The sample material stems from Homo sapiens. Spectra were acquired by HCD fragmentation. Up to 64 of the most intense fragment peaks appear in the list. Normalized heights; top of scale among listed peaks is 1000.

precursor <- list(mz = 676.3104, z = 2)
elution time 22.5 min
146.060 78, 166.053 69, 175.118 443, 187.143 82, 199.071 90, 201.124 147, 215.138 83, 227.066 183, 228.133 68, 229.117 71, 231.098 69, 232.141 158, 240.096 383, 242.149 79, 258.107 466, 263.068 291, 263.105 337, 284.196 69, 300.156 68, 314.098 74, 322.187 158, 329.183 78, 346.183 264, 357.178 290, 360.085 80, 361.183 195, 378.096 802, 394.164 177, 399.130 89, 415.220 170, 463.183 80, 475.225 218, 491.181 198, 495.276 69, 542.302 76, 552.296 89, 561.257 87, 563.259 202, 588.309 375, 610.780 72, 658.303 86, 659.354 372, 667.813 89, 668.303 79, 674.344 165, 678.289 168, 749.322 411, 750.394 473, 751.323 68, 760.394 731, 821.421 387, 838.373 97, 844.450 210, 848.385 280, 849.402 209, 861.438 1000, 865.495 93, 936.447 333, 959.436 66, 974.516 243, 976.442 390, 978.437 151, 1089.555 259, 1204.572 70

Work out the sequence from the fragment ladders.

Precursor m/z = 676.3104, charge = 2+, neutral mass = 1350.606 Da.

y ions, from the C-terminus, starting at water plus a proton (19.018):
y1 175.118: +156.100 = R
y3 346.183: +171.065 = a gap that could be G + N
y4 475.225: +129.042 = E
y5 588.309: +113.084 = L/I
y6 659.354: +71.045 = A
y7 760.394: +101.040 = T
y8 861.438: +101.044 = T
y9 974.516: +113.078 = L/I
y10 1089.555: +115.039 = D
y11 1204.572: +115.017 = D
From the end of the y ladder to the whole peptide (MH+): 147.04 = M(+15.99)

From the N-terminus, the b series, with one proton (1.007) as its origin:
b2 263.068: +262.061 = a gap that could be D + M(+15.99)
b3 378.096: +115.028 = D
b4 491.181: +113.085 = L/I

Sequence with mass gaps: M[+15.9949]DDLTTALE[171.065 Da]R. Read L as L or I.

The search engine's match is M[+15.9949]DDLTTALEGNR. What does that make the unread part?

GN accounts for the 171.065 gap (calc. 171.064).
Total: 1350.609 Da calculated, 1350.606 Da from the precursor.

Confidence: 99%
Marked peaks: 861.44 is y8 | 378.10 is b3 | 760.39 is y7 | 175.12 is y1 | 588.31 is y5 | 659.35 is y6 | 263.07 is b2 | 346.18 is y3 | 1089.56 is y10 | 974.52 is y9 | 475.23 is y4 | 491.18 is b4 | 415.22 is internal-TALE | 199.07 is b2-CH4SO | 360.09 is b3-H2O | 463.18 is a4 | 314.10 is b3-CH4SO | 1204.57 is y11 | 300.16 is internal-LEG